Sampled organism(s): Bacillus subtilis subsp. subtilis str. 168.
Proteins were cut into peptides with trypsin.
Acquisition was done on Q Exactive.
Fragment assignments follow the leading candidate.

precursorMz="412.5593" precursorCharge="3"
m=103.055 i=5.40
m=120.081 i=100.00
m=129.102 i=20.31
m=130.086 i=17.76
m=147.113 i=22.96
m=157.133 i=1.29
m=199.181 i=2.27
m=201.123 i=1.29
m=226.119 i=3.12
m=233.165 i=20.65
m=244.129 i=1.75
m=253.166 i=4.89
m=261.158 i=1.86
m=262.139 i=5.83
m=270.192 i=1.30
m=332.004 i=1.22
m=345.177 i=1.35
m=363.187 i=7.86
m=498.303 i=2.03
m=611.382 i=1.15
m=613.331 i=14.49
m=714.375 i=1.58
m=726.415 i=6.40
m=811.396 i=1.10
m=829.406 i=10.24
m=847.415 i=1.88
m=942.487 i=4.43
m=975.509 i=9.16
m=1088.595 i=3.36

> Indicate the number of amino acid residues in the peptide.
It has 10 residues.

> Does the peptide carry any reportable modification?
Modifications to report: none.

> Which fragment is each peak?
[(120.081, "Imm-F"), (129.102, "y(1)-H2O"), (130.086, "y(1)-NH3"), (147.113, "y(1)"), (233.165, "a(2)"), (244.129, "y(2)-H2O"), (261.158, "b(2)"), (262.139, "y(2)"), (270.192, "IR internal"), (345.177, "y(3)-H2O"), (363.187, "y(3)"), (498.303, "IRVE internal"), (975.509, "y(8)"), (1088.595, "y(9)")]

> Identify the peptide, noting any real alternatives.
FIIRVEDTDK [firm, 99%]

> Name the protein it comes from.
Glutamate--tRNA ligase (gltX, P22250), residues 39 to 48.

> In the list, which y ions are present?
y1, y2, y3, y8 and y9.

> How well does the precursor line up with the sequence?
theoretical_mz=412.5592; error=+0.3 ppm.

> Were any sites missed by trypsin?
Yes, 1; the enzyme did not cut after R4.